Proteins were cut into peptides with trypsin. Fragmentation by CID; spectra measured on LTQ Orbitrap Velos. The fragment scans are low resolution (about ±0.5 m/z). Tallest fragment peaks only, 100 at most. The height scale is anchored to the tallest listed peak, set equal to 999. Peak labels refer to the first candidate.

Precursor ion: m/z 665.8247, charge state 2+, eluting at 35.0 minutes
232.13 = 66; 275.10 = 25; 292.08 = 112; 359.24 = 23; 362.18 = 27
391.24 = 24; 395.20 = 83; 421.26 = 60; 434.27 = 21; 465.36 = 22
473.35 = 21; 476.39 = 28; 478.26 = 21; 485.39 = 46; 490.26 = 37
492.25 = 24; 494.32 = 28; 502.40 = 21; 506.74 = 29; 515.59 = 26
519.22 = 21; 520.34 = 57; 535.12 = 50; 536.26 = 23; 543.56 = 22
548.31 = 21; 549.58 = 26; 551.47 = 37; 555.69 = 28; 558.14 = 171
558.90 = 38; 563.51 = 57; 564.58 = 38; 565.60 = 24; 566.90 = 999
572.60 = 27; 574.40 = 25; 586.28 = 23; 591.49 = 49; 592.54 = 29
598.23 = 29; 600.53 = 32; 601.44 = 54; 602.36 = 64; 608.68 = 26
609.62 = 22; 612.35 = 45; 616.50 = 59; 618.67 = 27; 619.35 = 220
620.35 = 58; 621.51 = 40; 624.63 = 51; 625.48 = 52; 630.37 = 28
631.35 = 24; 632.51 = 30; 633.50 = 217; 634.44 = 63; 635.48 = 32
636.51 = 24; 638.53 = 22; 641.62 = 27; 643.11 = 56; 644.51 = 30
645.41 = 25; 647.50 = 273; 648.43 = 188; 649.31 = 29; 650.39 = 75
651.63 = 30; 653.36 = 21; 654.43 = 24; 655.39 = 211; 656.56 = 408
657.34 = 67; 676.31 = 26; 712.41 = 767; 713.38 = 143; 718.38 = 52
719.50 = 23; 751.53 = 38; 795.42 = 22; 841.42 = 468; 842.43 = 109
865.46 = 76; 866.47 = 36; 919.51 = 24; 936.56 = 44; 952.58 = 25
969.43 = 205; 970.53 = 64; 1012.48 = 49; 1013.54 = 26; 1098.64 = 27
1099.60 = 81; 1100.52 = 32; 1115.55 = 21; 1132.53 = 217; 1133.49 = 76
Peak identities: y2 +GR 232.13, y3 +Y 395.20, y4 +Y 558.14, y5 +P 655.39, y6 +G 712.41, y7 +E 841.42, y8 +Q 969.43, y9 +Y 1132.53, y9²⁺ 566.90, b3 +VVY 362.18, b4 +Q 490.26, b5 +E 619.35, b6 +G 676.31, b8 +PY 936.56, b9 +Y 1099.60, y9-NH3 1115.55, b4-NH3 473.35, b5-NH3 602.36, b8-NH3 919.51, precursor-H2O²⁺ 656.56, b5 13C 620.35, y6 13C 713.38, y7 13C 842.43, y8 13C 970.53, b9 13C 1100.52, y9 13C 1133.49
Peptide matches: {"VVYQEGPYYGR": "99%"}
Precursor error: -0.4 ppm
Matched intensity: 59%
Cleavages seen: 8 of 10
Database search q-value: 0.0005
Measured neutral mass: 1329.635 Da
Order taken from the database: G10-R11